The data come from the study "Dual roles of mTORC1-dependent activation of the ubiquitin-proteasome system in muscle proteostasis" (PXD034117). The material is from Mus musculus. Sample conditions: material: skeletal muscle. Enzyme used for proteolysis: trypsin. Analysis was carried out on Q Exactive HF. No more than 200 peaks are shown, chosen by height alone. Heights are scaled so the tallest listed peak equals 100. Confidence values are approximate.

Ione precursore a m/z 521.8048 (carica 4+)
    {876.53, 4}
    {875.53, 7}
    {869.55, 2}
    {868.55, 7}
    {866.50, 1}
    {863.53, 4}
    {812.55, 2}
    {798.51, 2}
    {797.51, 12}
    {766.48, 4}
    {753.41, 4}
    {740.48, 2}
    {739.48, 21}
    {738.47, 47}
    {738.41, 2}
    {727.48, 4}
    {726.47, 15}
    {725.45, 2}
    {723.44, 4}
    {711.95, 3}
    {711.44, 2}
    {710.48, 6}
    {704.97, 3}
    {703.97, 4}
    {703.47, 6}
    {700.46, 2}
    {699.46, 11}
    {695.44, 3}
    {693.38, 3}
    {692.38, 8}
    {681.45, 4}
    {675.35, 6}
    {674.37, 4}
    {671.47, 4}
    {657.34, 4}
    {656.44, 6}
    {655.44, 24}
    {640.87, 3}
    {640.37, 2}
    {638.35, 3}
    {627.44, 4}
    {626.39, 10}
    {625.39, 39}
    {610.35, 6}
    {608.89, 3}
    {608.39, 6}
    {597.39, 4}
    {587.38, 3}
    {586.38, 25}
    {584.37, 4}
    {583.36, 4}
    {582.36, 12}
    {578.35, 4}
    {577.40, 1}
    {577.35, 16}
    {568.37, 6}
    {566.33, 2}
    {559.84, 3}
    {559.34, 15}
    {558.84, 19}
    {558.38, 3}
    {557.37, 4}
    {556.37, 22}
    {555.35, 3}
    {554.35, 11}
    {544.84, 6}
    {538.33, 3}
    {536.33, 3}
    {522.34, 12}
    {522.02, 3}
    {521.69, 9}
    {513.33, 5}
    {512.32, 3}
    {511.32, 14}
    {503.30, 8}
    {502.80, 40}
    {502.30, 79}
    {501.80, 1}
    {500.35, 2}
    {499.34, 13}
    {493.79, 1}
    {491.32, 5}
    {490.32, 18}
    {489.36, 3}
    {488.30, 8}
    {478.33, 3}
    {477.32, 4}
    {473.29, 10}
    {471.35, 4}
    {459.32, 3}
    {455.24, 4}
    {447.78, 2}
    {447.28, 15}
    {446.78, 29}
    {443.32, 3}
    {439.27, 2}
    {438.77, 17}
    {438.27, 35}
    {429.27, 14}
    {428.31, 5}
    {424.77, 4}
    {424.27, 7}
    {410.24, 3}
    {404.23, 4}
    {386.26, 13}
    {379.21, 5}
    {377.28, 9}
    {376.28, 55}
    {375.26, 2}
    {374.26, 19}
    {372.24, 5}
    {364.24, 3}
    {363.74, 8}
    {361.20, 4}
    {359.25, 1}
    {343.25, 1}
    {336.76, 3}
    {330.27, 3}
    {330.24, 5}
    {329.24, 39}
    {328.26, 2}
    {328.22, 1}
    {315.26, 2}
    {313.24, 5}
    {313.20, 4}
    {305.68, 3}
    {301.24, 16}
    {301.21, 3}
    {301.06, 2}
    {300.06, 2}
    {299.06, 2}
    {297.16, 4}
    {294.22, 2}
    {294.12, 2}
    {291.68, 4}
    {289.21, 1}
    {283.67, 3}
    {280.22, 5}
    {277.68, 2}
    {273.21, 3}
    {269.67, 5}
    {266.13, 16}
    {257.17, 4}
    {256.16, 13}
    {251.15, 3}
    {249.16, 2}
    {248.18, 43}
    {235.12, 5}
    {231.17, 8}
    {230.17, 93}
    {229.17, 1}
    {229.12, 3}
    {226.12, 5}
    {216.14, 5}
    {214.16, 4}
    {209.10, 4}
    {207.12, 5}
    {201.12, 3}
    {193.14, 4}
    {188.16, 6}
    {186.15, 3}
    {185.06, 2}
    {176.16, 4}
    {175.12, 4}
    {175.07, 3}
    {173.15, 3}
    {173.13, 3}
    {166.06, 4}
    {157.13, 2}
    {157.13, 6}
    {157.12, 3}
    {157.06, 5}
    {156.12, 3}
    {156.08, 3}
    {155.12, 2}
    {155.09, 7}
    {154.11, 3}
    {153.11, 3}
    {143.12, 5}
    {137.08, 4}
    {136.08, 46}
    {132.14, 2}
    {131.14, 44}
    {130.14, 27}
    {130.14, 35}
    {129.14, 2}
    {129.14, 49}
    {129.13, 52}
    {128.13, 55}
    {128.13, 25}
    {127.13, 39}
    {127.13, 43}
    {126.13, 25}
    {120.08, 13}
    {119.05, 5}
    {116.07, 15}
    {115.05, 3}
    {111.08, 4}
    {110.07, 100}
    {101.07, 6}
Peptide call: (+229.16)-VPQAIHQLYLDSNK(+229.16)
Probability correct: 0.99
PTMs: a TMT 6/10/11-plex tag on the N-terminus and a TMT 6/10/11-plex tag on K14; Precursor error: +3.3 ppm; Intensity explained: 64%; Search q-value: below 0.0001; Measured neutral mass: 2083.190 Da; Order not fixed by the main ion series: P2-Q3
Annotation:
ion	m/z
y1	376.28
y2	490.32
y3	577.35
y4	692.38
b1	329.24
b3	554.35
b4	625.39
b5	738.47
b6	875.53
b6(2+)	438.27
b7(2+)	502.30
b8(2+)	558.84
b9(2+)	640.37
y1-NH3	359.25
y2-NH3	473.29
y3-H2O	559.34
y4-H2O	674.37
y4-NH3	675.35
b6-H2O(2+)	429.27
b7-NH3(2+)	493.79
a1	301.24
a4	597.39
a5	710.48
int. LD-CO	201.12
int. PQ	226.12
int. LD	229.12
int. IH	251.15
int. HQ	266.13
int. PQA	297.16
int. IHQ	379.21
int. PQAI	410.24
immonium Q	101.07
immonium H	110.07
immonium Y	136.08
tag ion	230.17
reporter ion	126.13
reporter ion	127.13
reporter ion	127.13
reporter ion	128.13
reporter ion	128.13
reporter ion	129.13
reporter ion	129.14
reporter ion	129.14
reporter ion	130.14
reporter ion	130.14
reporter ion	131.14
immonium H 13C	111.08
reporter ion 13C	132.14
immonium Y 13C	137.08
tag ion 13C	231.17
b1 13C	330.24
y1 13C	377.28
b6(2+) 13C	438.77
b6(2+) 13C2	439.27
y2 13C	491.32
b7(2+) 13C	502.80
b7(2+) 13C2	503.30
b3 13C	555.35
y3 13C	578.35
b4 13C	626.39
b9(2+) 13C	640.87
y4 13C	693.38
b5 13C	739.48
b5 13C2	740.48
b6 13C	876.53